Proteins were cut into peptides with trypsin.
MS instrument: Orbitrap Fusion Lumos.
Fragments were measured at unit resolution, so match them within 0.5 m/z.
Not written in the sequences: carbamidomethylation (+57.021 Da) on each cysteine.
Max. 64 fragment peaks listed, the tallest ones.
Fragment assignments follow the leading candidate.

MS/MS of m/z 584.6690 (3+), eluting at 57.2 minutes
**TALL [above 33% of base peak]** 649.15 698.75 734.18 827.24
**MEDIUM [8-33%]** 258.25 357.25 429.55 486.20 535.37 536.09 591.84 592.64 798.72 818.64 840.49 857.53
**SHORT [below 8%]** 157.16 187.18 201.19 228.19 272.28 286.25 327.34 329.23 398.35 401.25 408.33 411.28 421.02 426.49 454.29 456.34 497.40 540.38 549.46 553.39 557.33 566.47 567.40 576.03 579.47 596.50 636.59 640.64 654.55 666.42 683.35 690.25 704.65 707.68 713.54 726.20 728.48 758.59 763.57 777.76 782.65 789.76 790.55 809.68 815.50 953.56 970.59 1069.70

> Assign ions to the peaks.
a3+ at 258.25 | y2+ at 272.28 | b3+ at 286.25 | b4+ at 357.25 | y3-NH3+ at 411.28 | y7++ at 429.55 | b5+ at 456.34 | y8++ at 486.20 | y9++ at 535.37 | y10++ at 591.84 | y11++ at 649.15 | b7-NH3+ at 666.42 | b7+ at 683.35 | y12++ at 698.75 | y13++ at 734.18 | b8+ at 782.65 | y14++ at 798.72 | y15++ at 827.24 | y7-NH3+ at 840.49 | y7+ at 857.53 | y8+ at 970.59 | y9+ at 1069.70

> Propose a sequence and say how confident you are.
VGEAVNLVIPFQGRPR
Match confidence: confident
Also possible: none

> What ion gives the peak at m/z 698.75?
Ion: y12++. m/z: 698.75. Corresponds to the last 12 residues (VNLVIPFQGRPR), charge 2+.

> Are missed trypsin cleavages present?
Missed sites: 0.

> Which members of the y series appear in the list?
y2, y7, y8, y9, y10, y11, y12, y13, y14 and y15.

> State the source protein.
Myosin-binding protein C, slow-type isoform X1 (MYBPC1, A0A6J0U5T7), residues 925 to 940.